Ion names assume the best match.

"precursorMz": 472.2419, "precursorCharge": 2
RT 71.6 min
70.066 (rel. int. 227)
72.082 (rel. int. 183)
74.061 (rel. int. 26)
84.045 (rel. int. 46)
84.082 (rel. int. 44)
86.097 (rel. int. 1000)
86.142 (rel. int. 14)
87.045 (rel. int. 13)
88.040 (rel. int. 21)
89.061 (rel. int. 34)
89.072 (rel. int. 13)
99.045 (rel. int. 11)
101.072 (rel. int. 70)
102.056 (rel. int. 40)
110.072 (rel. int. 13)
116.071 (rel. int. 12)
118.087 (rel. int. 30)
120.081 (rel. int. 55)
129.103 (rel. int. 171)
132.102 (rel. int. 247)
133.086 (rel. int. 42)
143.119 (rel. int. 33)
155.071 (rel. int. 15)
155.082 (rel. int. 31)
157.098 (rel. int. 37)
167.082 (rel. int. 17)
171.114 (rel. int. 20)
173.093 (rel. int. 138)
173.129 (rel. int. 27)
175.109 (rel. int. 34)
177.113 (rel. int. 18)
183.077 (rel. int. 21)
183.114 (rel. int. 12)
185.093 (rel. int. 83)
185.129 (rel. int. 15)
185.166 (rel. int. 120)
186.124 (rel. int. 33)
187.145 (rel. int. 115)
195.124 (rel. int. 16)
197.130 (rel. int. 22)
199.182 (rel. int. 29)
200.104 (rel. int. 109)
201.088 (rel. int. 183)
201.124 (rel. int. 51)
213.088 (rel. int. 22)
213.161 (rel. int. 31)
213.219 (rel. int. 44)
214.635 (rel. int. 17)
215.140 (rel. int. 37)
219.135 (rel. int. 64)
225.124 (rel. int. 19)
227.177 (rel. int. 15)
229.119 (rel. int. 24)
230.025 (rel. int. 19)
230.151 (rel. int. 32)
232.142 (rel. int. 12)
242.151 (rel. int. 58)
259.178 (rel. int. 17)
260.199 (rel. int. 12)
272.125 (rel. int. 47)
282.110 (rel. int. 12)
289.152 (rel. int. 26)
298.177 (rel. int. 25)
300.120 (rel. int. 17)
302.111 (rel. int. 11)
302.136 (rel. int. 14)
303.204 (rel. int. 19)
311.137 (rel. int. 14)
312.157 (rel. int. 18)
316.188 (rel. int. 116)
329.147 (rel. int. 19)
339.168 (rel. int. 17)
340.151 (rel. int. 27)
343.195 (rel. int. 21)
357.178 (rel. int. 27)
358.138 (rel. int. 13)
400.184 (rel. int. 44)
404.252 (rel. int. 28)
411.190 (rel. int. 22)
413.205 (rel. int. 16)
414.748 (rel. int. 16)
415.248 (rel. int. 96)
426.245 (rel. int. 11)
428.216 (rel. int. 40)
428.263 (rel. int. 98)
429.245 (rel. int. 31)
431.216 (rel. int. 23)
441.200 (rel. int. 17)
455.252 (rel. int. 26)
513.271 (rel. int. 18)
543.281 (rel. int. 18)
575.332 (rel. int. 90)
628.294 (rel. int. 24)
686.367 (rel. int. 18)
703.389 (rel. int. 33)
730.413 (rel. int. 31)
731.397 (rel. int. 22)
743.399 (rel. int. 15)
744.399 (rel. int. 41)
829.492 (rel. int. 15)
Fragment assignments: y(1) +L = 132.102 | y(2) +S = 219.135 | y(3) +P = 316.188 | y(4) +D = 431.216 | y(7) +AQL = 743.399 | b(2) +AE = 201.088 | b(3) +A = 272.125 | b(4) +Q = 400.184 | b(5) +L = 513.271 | b(6) +D = 628.294 | y(2)-H2O = 201.124 | y(3)-H2O = 298.177 | y(4)-H2O = 413.205 | b(2)-H2O = 183.077 | a(2) = 173.093 | int. PS-CO = 157.098 | int. PS-H2O = 167.082 | int. PS = 185.093 | int. AQ = 200.104 | int. DP = 213.088 | int. LD = 229.119 | int. QL = 242.151 | int. DPS-H2O = 282.110 | int. DPS = 300.120 | int. EAQ-H2O = 311.137 | int. EAQ = 329.147 | int. QLD = 357.178 | int. AQLD = 428.216 | imm. P = 70.066 | imm. E-H2O = 84.045 | imm. L/I = 86.097 | imm. D = 88.040 | imm. Q = 101.072 | imm. E = 102.056
Best match: AEAQLDPSL
ID confidence: very high
Formula: C40H66N10O16
Calculated monoisotopic mass: 942.4658 Da
Explained intensity: 57%
Backbone bonds with an ion: 7 of 8
Neutral mass: 942.469 Da

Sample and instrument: The material is from Homo sapiens. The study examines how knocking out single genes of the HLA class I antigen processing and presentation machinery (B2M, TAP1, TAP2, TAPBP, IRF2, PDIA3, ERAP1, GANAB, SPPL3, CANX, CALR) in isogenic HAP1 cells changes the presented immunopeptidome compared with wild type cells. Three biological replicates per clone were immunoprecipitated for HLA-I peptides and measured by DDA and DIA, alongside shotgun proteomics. Recorded for this sample: strain: HAP1; material: cultured cells; extract: HLA class I immunopeptides (W6/32 immunoprecipitation). The experiment did not involve protease digestion of the sample. For these measurements the instrument was Q Exactive HF and fragmentation was done by HCD.